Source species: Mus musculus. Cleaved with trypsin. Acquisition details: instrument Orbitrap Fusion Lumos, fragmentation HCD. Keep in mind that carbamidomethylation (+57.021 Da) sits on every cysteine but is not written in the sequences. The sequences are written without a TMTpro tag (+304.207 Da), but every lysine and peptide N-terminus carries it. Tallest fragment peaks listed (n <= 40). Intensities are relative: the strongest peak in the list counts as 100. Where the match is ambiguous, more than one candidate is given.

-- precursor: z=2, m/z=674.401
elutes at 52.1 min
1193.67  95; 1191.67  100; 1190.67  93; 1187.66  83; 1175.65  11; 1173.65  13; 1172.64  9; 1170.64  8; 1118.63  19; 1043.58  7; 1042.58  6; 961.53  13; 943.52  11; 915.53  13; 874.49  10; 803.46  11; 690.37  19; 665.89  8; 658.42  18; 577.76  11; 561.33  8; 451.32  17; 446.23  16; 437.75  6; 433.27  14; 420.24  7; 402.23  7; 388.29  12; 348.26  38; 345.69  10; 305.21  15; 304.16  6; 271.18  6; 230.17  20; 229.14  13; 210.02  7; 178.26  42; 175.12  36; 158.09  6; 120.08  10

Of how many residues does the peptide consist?
The peptide has 9 residues.

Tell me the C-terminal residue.
R, arginine.

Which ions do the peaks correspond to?
175.12 is y1 +R, 658.42 is y6, 915.53 is y8 +QE, 433.27 is b1 +Q, 561.33 is b2 +Q, 690.37 is b3 +E, 803.46 is b4 +L, 874.49 is b5 +A, 961.53 is b6 +S, 158.09 is y1-NH3, 271.18 is y2-NH3, 229.14 is y4-NH3^2+, 943.52 is b6-H2O, 1042.58 is b7-H2O, 665.89 is prec-NH3^2+, 305.21 is tag ion, 1043.58 is b7-H2O M+1

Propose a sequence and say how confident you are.
QQELASVLR - 99%